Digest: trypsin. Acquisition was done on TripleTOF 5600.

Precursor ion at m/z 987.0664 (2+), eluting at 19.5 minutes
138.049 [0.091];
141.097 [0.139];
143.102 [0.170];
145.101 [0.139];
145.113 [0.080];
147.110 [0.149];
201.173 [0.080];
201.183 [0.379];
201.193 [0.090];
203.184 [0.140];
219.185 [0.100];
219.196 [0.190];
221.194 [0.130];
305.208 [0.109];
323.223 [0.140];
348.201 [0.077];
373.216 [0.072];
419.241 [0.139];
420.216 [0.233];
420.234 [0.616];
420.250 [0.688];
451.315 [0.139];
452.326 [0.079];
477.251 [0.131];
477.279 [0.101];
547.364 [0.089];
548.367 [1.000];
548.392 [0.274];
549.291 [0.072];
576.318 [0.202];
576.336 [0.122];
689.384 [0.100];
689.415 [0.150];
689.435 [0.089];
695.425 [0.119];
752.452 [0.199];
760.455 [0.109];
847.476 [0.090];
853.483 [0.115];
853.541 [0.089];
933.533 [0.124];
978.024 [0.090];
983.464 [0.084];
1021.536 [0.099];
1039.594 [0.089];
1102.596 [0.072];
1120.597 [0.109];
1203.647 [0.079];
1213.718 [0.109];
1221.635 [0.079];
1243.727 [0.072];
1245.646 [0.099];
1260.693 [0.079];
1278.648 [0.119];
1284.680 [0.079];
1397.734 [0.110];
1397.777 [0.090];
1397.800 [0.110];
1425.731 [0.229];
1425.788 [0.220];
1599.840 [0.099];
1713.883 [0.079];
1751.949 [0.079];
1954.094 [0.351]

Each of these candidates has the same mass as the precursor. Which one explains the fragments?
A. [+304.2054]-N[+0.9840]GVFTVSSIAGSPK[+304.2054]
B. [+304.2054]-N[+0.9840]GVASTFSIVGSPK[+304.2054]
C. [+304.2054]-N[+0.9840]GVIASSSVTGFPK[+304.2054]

C, which is [+304.2054]-N[+0.9840]GVIASSSVTGFPK[+304.2054].

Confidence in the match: 99%
Peak annotations: y1 (451.315) | y2 (548.367) | y3 (695.425) | y4 (752.452) | y7 (1039.594) | y10 (1284.680) | y11 (1397.800) | b1 (420.234) | b2 (477.251) | b3 (576.336) | b4 (689.415) | b5 (760.455) | b6 (847.476) | b8 (1021.536) | b9 (1120.597) | b10 (1221.635) | b12 (1425.731) | b9-H2O (1102.596) | b10-H2O (1203.647) | b11-H2O (1260.693) | intact tag (305.208)